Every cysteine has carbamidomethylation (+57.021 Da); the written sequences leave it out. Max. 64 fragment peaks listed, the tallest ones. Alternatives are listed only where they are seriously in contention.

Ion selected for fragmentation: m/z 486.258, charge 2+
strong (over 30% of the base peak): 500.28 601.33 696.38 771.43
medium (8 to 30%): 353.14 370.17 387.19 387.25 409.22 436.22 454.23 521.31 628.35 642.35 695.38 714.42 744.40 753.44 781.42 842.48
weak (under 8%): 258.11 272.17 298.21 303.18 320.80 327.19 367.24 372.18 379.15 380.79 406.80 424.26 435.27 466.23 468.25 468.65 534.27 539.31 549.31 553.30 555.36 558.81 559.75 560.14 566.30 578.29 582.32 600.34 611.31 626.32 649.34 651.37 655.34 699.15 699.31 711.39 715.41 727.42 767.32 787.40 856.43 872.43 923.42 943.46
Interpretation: EAGLTIPDR
Probability correct: 99%
Also possible: n/a
Mods: none; Chemical formula: C41H70N12O15; Calculated monoisotopic mass: 970.5084 Da; Cleavages seen: 6 of 8; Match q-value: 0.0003; Order not shown by the fragments: P7-R9
Peak identities:
b3: 258.11
y3-NH3: 370.17
y3: 387.19
b5-H2O: 454.23
y4: 500.28
y5: 601.33
y6: 714.42
y7-H2O: 753.44
y7: 771.43
y8: 842.48

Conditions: The protease here was trypsin. MS instrument: timsTOF Pro.